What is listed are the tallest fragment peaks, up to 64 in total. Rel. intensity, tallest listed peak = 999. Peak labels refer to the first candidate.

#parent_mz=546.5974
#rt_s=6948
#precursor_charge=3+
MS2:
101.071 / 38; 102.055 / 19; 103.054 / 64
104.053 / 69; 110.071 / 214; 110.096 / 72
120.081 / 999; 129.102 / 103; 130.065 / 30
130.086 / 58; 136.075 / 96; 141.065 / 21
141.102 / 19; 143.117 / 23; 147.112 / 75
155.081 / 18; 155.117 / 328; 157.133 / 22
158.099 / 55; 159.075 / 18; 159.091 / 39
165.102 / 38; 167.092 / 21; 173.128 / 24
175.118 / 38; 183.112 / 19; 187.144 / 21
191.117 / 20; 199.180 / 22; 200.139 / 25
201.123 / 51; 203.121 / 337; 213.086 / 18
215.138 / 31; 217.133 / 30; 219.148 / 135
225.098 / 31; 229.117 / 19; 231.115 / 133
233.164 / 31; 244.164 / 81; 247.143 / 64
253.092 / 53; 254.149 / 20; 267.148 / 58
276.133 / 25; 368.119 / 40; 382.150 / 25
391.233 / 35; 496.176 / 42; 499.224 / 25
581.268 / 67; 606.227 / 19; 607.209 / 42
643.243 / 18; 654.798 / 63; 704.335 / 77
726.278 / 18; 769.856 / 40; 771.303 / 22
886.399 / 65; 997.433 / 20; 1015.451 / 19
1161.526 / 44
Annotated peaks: 147.11 [y1 +K]; 244.16 [y2 +P]; 391.23 [y3 +F]; 886.40 [y8]; 1161.53 [y10 +FQ]; 581.27 [y10^2]; 654.80 [y11^2 +F]; 704.34 [y12^2 +V]; 769.86 [y13^2 +M]; 231.12 [b2 +VM]; 129.10 [y1-H2O]; 130.09 [y1-NH3]; 997.43 [y9-NH3]; 499.22 [y9-NH3^2]; 203.12 [a2]; 219.15 [internal-VF-CO]; 225.10 [internal-DH-CO]; 247.14 [internal-VF]; 253.09 [internal-DH]; 276.13 [internal-FQ]; 368.12 [internal-DHD]; 101.07 [Imm-Q]; 104.05 [Imm-M]; 110.07 [Imm-H]; 120.08 [Imm-F]
Top candidate: VMVFFQGADHDFPK, 0.99
Modifications: none | Chemical formula: C77H108N18O20S | Matched intensity: 66% | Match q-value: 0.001 | Protein's organism: Brugia malayi

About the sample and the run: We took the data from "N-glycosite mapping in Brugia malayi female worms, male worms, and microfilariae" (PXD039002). The sample comes from Brugia malayi. Sample conditions: material: microfilariae; time: microfilariae; treatment: PNGase F deglycosylation in 18O water; extract: total tryptic peptides (no enrichment). Proteolysis: trypsin. MS instrument: Q Exactive | fragmentation: HCD.